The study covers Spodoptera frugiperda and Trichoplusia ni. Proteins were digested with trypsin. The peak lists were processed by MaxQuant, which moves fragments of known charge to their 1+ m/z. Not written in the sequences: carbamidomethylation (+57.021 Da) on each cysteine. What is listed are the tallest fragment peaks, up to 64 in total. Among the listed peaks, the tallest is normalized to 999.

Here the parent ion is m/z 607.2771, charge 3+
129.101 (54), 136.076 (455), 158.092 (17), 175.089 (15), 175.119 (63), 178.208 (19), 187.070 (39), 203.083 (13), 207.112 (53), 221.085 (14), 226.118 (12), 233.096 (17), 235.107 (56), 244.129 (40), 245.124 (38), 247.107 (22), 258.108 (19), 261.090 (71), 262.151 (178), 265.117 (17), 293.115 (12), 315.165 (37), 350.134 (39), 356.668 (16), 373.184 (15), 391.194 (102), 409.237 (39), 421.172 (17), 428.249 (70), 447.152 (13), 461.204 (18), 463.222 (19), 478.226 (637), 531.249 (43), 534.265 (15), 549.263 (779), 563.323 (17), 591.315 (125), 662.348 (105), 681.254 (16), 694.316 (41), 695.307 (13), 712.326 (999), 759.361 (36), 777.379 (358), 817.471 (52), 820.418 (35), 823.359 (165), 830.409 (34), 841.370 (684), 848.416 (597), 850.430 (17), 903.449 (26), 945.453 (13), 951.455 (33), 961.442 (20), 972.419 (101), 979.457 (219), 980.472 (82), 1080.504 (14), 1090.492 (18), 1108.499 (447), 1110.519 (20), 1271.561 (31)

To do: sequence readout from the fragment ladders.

The 3+ precursor at m/z 607.2771 corresponds to a neutral mass of 1818.809 Da.

Series: y; read from: C-terminus; start: water plus a proton (19.018):
y1 175.119: +156.101 = R
y2 262.151: +87.032 = S
y3 391.194: +129.043 = E
y4 478.226: +87.032 = S
y5 549.263: +71.037 = A
y6 712.326: +163.063 = Y
y7 841.370: +129.044 = E
y8 972.419: +131.049 = M
Going from the last y ion to the whole peptide (MH+): 847.40 = an unresolved gap

Reading the b ions from the N-terminus, with a proton (1.007) as the start:
b2 244.129: +243.122 = a gap, perhaps D + K, or R + S
b3 315.165: +71.036 = A
b4 428.249: +113.084 = L/I
b5 591.315: +163.066 = Y
b6 662.348: +71.033 = A
b7 777.379: +115.031 = D
b8 848.416: +71.037 = A
b9 979.457: +131.041 = M
b10 1108.499: +129.042 = E
b11 1271.561: +163.062 = Y

That gives <gap 243.122>ALYADAMEYASESR; these steps do not settle the rest. L is written for L/I.

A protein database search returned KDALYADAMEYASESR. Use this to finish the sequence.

243.122 = KD (calculated 243.122)
Whole peptide: calculated 1818.809 Da, measured 1818.809.

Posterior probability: 99%
Ion assignments: y1 at 175.119, y2 at 262.151, y3 at 391.194, y4 at 478.226, y5 at 549.263, y6 at 712.326, y6++ at 356.668, y7 at 841.370, y8 at 972.419, b2 at 244.129, b3 at 315.165, b4 at 428.249, b5 at 591.315, b6 at 662.348, b7 at 777.379, b8 at 848.416, b9 at 979.457, b10 at 1108.499, b11 at 1271.561, b15++ at 823.359, y1-NH3 at 158.092, y2-NH3 at 245.124, y3-H2O at 373.184, y4-NH3 at 461.204, y5-H2O at 531.249, y6-H2O at 694.316, b2-H2O at 226.118, b7-H2O at 759.361, b8-H2O at 830.409, b9-H2O at 961.442, b10-H2O at 1090.492, a5 at 563.323, a8 at 820.418, a9 at 951.455, a10 at 1080.504, internal-DA at 187.070, internal-YA-CO at 207.112, internal-ME-CO at 233.096, internal-YA at 235.107, internal-ADA at 258.108, internal-ME at 261.090, internal-EY-CO at 265.117, internal-EY at 293.115, internal-YAD at 350.134, internal-YADA at 421.172, internal-DAME at 447.152, internal-DALY at 463.222, immonium Y at 136.076